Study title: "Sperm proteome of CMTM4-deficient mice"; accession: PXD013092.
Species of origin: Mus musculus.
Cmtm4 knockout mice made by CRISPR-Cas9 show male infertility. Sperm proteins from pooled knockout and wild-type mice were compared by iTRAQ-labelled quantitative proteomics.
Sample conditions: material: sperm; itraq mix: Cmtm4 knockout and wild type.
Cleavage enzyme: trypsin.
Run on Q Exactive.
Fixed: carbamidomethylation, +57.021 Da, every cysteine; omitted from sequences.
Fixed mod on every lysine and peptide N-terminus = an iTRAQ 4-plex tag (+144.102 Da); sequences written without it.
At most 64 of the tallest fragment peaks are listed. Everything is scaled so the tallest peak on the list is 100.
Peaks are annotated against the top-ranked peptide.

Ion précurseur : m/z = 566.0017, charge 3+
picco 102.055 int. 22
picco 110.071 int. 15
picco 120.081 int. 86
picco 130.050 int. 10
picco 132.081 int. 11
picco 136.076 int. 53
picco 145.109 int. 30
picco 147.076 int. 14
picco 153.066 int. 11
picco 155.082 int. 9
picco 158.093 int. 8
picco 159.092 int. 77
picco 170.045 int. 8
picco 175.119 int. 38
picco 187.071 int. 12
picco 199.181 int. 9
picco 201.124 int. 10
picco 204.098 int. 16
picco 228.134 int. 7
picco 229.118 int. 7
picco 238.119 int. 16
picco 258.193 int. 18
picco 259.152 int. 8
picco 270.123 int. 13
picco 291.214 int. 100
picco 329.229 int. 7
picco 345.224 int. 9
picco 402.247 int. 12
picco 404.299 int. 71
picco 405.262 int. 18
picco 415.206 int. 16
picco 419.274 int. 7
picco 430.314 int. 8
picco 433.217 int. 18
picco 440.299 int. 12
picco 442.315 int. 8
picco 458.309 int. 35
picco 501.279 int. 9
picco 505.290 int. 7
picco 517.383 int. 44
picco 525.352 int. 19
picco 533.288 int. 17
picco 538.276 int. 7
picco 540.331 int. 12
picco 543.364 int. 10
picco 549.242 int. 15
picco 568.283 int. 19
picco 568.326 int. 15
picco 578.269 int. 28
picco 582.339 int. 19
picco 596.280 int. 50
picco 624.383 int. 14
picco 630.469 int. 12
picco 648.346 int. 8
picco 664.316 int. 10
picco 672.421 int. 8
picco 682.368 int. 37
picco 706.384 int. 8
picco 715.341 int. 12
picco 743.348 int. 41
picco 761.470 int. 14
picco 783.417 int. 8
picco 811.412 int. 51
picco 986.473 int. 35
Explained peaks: 291.214 -> y1 +K; 404.299 -> y2 +I; 517.383 -> y3 +L; 630.469 -> y4 +L; 258.193 -> b1 +L; 405.262 -> b2 +F; 568.326 -> b3 +Y; 682.368 -> b4 +N; 811.412 -> b5 +E; 540.331 -> a3; 783.417 -> a5; 102.055 -> imm. E; 120.081 -> imm. F; 136.076 -> imm. Y; 145.109 -> intact tag
Candidates: {"LFYNEPGTLLIK": "almost certain, 99%"}
Modifications: only the fixed ones
Chemical formula: C76[13C]6H130N16[15N]2O20
Calculated mass: 1694.9851 Da
Error: -1.1 ppm
Bonds covered: 9 of 11
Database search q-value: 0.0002
Protein match: NADH-cytochrome b5 reductase 2 (Cyb5r2, Q3KNK3)
Protein positions: 124-135
Observed mass: 1694.983 Da
Stretches of unproven order: P6-T8